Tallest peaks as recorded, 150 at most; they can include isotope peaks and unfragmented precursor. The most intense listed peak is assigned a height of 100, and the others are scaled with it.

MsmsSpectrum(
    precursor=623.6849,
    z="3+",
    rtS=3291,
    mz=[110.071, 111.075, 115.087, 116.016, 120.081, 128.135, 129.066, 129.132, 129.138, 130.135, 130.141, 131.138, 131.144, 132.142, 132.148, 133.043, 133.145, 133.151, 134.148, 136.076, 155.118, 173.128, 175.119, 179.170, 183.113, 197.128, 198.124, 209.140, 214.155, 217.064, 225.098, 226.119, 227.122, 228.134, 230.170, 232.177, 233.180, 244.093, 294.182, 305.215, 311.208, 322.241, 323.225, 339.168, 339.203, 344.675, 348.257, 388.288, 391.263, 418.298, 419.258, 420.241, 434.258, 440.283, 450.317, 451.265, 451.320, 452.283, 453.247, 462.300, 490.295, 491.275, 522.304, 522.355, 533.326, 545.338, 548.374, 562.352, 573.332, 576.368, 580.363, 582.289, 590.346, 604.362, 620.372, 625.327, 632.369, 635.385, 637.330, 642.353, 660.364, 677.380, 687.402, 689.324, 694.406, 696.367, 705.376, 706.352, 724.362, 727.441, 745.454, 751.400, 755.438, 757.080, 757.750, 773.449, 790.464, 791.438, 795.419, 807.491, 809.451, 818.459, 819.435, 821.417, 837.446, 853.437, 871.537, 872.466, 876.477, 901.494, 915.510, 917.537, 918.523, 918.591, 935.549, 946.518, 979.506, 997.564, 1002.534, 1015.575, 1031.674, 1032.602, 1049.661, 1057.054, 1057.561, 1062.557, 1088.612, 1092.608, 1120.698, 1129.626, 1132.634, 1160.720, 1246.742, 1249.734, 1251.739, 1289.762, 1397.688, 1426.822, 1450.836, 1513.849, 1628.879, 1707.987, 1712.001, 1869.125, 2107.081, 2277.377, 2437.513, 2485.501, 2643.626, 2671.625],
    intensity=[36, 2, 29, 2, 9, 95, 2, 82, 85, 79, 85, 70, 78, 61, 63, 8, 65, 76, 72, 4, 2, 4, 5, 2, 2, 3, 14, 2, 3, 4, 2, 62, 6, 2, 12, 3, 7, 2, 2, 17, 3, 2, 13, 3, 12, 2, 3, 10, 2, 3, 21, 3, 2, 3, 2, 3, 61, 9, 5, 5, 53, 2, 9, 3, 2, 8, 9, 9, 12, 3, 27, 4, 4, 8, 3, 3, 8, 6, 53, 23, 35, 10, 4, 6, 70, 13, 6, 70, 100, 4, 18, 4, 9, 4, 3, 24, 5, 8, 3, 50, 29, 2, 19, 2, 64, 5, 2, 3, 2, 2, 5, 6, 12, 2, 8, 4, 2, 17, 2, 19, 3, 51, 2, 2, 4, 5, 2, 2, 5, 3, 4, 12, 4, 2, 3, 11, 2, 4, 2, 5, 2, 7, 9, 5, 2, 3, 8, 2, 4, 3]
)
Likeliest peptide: [TMTpro]-NAM[Oxidation]SLPQLNEK[TMTpro] (0.99)
Mods: a TMTpro tag on the N-terminus, oxidation on M3 and a TMTpro tag on K11
Molecular formula: C68[13C]14H139N17[15N]4O25S
Theoretical neutral mass: 1868.0323 Da
Error: +0.3 ppm
Bond coverage: 10 of 10
Protein: CDC42 effector protein (Rho GTPase binding) 4 (Predicted), isoform CRA_a (Cdc42ep4, A0A8I5Y758)
Protein positions: 113-123
Taxon: Rattus norvegicus
Peak labels: 128.135 [reporter], 129.132 [reporter], 129.138 [reporter], 130.135 [reporter], 130.141 [reporter], 131.138 [reporter], 131.144 [reporter], 132.142 [reporter], 132.148 [reporter], 133.145 [reporter], 133.151 [reporter], 134.148 [reporter], 198.124 [internal PQ-CO], 226.119 [internal PQ], 227.122 [internal PQ M+1], 228.134 [internal LN], 244.093 [internal NE], 305.215 [intact tag], 339.203 [internal LPQ], 391.263 [a1], 419.258 [b1], 451.320 [y1], 453.247 [internal PQLN], 462.300 [a2], 490.295 [b2], 562.352 [y2-H2O], 573.332 [b3-CH4SO], 580.363 [y2], 582.289 [internal PQLNE], 637.330 [b3], 660.364 [b4-CH4SO], 677.380 [y3-NH3], 694.406 [y3], 696.367 [a4], 706.352 [b4-H2O], 724.362 [b4], 773.449 [b5-CH4SO], 790.464 [y4-NH3], 807.491 [y4], 809.451 [a5], 819.435 [b5-H2O], 837.446 [b5], 917.537 [y5-H2O], 918.523 [y5-NH3], 935.549 [y5], 1015.575 [y6-NH3], 1032.602 [y6], 1062.557 [b7]

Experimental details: Material from Rattus norvegicus was analysed. Conditions of this sample: material: hippocampus; time: aged (70 weeks old at start); tmt mix: ethanol gavage and water gavage rats; fraction: 3. The digesting enzyme was trypsin. Which instrument? Q Exactive HF.